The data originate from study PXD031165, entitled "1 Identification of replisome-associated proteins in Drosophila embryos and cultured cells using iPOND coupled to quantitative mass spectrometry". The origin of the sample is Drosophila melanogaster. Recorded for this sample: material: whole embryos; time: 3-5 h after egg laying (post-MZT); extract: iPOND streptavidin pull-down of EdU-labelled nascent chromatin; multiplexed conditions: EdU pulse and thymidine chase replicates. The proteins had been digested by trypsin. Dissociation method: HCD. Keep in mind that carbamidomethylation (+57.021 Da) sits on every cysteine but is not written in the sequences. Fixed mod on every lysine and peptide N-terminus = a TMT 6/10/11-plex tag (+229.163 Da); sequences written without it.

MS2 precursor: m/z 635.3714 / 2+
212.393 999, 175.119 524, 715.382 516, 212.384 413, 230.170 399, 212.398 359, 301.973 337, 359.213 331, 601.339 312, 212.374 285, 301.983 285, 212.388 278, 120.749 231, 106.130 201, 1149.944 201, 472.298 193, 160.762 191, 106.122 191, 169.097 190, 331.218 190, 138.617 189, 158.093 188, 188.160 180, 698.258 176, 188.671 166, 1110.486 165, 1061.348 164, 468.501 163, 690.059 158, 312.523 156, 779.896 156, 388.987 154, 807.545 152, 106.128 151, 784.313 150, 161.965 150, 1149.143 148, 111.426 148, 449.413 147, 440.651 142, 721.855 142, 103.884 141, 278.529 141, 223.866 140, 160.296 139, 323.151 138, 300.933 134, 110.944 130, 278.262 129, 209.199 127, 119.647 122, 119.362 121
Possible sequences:
1) ELENVPALR, 0.95
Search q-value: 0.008
Source protein: LD29573p (Rexo5, Q9VRX7)
Protein positions: 139-147
Species: Drosophila melanogaster
Observed mass: 1268.728 Da
Residues the ladder does not order: V5-L8
Assignments:
ion	m/z
y1	175.12
b1	359.21
b2	472.30
b3	601.34
b4	715.38
y1-NH3	158.09
a1	331.22
cleaved tag	230.17